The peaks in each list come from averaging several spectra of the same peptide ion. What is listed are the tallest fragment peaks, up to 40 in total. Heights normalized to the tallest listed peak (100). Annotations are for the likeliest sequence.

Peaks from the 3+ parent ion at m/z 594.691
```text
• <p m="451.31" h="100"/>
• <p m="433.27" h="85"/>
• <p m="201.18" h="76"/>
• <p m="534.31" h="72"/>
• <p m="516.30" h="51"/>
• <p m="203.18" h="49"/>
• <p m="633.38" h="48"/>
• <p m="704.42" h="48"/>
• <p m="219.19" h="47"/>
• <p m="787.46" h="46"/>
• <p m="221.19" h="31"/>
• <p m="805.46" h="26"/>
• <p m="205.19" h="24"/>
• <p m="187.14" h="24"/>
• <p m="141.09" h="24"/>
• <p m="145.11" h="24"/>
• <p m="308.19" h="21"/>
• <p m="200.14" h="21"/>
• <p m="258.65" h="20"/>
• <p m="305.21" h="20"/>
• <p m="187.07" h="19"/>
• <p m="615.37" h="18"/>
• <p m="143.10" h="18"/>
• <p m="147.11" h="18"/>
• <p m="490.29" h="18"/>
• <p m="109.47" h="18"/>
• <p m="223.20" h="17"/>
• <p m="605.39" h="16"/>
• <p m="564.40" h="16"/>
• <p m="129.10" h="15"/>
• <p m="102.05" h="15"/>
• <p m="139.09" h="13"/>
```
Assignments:
* 102.05 = immonium E
* 187.07 = int GE
* 305.21 = intact tag
* 433.27 = b1
* 451.31 = y1
* 516.30 = b2-H2O
* 534.31 = b2
* 564.40 = y2
* 605.39 = a3
* 615.37 = b3-H2O
* 633.38 = b3
* 704.42 = b4
* 787.46 = b5-H2O
* 805.46 = b5
ID: (itraq8)-QTVATLGENIK(itraq8) 99%
Modified residues: an iTRAQ 8-plex tag on the N-terminus and an iTRAQ 8-plex tag on K11; Monoisotopic mass: 1781.0508 Da; Matched intensity: 55%; Backbone bonds with an ion: 7 of 10; Species: Arabidopsis thaliana

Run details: Source species: Arabidopsis thaliana. The method of fragmentation was HCD.